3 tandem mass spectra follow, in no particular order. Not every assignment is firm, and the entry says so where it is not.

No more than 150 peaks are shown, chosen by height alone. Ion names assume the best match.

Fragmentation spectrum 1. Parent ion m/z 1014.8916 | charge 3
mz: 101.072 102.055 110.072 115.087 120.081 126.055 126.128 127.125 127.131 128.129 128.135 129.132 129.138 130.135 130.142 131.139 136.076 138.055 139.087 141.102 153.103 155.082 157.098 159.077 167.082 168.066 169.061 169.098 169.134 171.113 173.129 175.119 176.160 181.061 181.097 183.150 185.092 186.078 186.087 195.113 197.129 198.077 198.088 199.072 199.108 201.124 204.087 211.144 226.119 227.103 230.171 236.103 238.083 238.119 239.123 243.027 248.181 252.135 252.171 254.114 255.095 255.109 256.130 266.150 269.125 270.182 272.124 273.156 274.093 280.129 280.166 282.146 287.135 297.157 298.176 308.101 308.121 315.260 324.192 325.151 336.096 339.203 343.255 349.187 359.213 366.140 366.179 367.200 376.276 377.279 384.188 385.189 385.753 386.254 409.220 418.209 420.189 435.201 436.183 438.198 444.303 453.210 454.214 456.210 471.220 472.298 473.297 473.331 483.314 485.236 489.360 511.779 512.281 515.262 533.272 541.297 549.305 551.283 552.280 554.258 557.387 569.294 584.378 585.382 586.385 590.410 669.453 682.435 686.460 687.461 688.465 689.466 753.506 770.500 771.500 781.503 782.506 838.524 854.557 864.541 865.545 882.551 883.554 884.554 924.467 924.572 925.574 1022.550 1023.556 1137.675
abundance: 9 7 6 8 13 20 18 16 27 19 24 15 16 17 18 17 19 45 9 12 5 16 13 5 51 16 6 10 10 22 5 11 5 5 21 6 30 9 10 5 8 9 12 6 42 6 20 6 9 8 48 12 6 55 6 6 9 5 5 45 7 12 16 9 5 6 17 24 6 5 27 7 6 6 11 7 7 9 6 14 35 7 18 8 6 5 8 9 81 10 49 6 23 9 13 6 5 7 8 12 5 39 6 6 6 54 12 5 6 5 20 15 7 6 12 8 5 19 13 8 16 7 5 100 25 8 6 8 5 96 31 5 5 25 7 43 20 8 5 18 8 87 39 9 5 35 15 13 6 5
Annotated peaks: no assignments
Hits: unassigned

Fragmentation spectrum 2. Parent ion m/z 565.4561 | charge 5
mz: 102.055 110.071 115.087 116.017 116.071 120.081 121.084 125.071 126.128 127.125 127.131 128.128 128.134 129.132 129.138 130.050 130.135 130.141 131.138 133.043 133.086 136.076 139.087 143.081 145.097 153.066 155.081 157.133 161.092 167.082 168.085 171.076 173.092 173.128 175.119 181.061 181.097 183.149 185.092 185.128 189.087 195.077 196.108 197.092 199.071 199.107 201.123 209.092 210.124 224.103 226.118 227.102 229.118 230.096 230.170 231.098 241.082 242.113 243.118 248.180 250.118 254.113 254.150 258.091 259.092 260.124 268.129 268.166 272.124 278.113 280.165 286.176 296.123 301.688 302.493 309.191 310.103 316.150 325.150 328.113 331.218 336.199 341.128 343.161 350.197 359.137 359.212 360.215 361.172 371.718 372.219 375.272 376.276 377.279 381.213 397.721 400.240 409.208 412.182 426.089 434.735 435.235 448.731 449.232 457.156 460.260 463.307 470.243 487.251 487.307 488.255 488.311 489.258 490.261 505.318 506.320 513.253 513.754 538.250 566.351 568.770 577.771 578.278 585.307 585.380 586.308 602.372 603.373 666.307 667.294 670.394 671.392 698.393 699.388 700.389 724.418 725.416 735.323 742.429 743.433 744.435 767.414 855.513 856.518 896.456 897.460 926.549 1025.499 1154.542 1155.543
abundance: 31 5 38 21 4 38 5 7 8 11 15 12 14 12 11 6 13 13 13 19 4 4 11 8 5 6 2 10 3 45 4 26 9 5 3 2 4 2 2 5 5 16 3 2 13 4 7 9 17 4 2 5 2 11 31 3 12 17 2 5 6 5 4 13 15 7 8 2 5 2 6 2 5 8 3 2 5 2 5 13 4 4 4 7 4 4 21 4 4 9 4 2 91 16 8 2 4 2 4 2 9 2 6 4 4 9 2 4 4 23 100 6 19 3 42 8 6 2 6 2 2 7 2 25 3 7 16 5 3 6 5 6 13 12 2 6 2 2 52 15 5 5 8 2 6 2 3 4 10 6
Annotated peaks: no assignments
Hits: no confident match

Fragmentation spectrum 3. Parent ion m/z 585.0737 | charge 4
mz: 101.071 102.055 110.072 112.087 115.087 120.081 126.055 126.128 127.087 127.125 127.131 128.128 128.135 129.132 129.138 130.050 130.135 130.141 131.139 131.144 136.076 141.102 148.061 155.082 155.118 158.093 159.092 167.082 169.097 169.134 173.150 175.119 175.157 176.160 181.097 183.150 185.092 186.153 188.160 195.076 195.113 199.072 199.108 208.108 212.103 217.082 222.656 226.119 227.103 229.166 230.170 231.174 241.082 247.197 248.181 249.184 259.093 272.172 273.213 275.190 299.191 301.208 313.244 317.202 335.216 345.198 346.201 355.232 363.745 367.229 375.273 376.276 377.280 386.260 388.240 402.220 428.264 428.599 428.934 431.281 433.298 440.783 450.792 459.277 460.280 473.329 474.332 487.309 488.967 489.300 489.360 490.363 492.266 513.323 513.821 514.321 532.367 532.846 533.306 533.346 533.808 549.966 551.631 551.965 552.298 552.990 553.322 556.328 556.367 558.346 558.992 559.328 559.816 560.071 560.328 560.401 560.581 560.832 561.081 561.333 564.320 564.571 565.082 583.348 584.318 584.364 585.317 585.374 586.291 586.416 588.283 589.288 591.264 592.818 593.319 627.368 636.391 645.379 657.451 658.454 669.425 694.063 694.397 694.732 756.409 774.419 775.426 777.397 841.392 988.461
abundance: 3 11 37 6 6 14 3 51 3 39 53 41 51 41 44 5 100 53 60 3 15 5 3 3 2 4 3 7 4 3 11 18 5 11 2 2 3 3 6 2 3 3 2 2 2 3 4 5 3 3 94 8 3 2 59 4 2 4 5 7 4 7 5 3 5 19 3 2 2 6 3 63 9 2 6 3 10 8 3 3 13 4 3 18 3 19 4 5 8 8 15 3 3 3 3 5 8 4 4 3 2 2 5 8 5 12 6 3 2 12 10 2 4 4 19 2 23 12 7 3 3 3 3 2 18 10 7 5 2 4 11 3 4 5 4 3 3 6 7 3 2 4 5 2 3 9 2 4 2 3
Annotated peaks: no assignments
Hits: no peptide assigned

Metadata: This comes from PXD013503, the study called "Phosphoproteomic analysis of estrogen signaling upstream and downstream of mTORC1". Species sampled: Homo sapiens. Note that the instrument was Q Exactive.